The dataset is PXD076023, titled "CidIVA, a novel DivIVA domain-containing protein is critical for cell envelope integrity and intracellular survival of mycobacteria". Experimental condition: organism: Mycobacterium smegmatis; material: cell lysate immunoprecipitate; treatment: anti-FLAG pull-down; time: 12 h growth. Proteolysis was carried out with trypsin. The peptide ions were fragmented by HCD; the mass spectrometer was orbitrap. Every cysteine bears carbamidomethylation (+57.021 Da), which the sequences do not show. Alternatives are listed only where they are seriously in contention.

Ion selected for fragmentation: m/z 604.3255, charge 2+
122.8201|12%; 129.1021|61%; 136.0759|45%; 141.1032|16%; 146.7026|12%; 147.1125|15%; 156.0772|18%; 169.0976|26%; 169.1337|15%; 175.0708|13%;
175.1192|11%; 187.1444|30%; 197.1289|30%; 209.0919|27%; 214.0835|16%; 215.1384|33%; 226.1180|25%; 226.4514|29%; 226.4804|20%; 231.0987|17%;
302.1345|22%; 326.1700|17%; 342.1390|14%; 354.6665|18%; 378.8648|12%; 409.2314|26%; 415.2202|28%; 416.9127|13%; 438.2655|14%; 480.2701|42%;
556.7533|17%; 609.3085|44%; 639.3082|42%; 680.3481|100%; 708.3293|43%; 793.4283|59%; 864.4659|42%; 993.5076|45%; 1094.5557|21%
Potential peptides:
1. LTEALAEAPHR: very high, 99%
Elemental formula: C52H86N16O17
Monoisotopic mass: 1206.6357 Da
Share of listed intensity explained: 56%
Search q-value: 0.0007
Order not shown by the fragments: P9-H10
What each peak is: 141.1032 internal AP-CO | 169.0976 internal AP | 175.1192 y_1 | 187.1444 a_2 | 197.1289 b_2-H2O | 215.1384 b_2 | 231.0987 internal TE | 302.1345 internal TEA | 326.1700 b_3-H2O | 409.2314 y_3 | 415.2202 b_4 | 480.2701 y_4 | 609.3085 y_5 | 680.3481 y_6 | 793.4283 y_7 | 864.4659 y_8 | 993.5076 y_9 | 1094.5557 y_10